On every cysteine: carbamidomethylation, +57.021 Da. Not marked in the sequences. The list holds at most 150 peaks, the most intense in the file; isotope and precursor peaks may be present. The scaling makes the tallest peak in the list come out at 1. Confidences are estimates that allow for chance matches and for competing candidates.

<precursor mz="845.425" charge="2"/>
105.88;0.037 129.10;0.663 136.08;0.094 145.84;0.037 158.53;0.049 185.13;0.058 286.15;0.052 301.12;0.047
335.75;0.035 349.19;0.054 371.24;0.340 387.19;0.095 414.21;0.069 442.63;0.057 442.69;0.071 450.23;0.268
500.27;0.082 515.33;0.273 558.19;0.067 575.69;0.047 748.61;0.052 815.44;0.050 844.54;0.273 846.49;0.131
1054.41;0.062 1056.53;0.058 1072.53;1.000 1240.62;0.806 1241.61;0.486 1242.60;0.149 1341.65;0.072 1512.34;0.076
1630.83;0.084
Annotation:
515.33 y4
815.44 y7
1072.53 y9
1240.62 y11
1341.65 y12
349.19 b3
450.23 b4
286.15 y2-NH3
136.08 imm(Y)
ID: YGKTPAPCNADLVQR
How sure: very likely, 90%
PTMs: only the fixed ones
Formula: C72H116N22O23S
Calculated monoisotopic mass: 1688.8304 Da
Explained intensity: 46%
Bonds covered: 5 of 14
Protein: Oxaloacetate decarboxylase alpha chain (oadA, A0A0B7GW12)
Position in protein: 372-386
Measured neutral mass: 1688.835 Da
Residues the ladder does not order: Y1-K3, P5-A6, P7-C8, N9-D11, L12-R15

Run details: Proteolysis was carried out with trypsin. Measured on Q Exactive.